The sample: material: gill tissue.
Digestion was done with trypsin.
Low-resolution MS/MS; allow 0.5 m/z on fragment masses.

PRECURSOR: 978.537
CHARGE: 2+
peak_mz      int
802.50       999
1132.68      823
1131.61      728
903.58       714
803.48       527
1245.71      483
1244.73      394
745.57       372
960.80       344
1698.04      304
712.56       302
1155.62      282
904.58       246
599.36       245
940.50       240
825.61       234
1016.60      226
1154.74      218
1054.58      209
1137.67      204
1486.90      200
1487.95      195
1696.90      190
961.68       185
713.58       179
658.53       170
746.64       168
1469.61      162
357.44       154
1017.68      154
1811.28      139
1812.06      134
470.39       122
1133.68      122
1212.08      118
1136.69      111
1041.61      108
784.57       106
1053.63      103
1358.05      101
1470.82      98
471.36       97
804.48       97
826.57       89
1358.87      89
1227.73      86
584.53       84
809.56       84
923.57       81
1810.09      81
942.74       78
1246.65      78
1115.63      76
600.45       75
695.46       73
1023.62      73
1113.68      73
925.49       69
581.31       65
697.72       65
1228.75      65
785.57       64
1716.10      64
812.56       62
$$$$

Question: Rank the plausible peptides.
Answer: IQDIEIIDLTGSGNNILK
Match probability: 99%

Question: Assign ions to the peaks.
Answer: y6 658.53, y7 745.57, y8 802.50, y9 903.58, y10 1016.60, y11 1131.61, y12 1244.73, y14 1486.90, b5 599.36, b6 712.56, b7 825.61, b8 940.50, b9 1053.63, b10 1154.74, b16 1696.90, b17 1810.09, y8-18 784.57, y11-18 1113.68, y12-17 1227.73, b5-18 581.31, b6-17 695.46, b8-17 923.57, b10-18 1136.69, b10-17 1137.67, b4 or y4-17 470.39, b5 13C 600.45, b6 13C 713.58, y7 13C 746.64, y8 13C 803.48, b7 13C 826.57, y9 13C 904.58, y10 13C 1017.68, y12-17 13C 1228.75, y14 13C 1487.95

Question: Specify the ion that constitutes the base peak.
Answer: m/z 802.50 is due to y8, that is, the last 8 residues (GSGNNILK), charge 1+.

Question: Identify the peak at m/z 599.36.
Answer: It is b5 at m/z 599.36: the first 5 residues (IQDIE), charge 1+.

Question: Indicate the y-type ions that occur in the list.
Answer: y6, y7, y8, y9, y10, y11, y12 and y14.

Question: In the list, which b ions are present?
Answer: b5, b6, b7, b8, b9, b10, b16 and b17.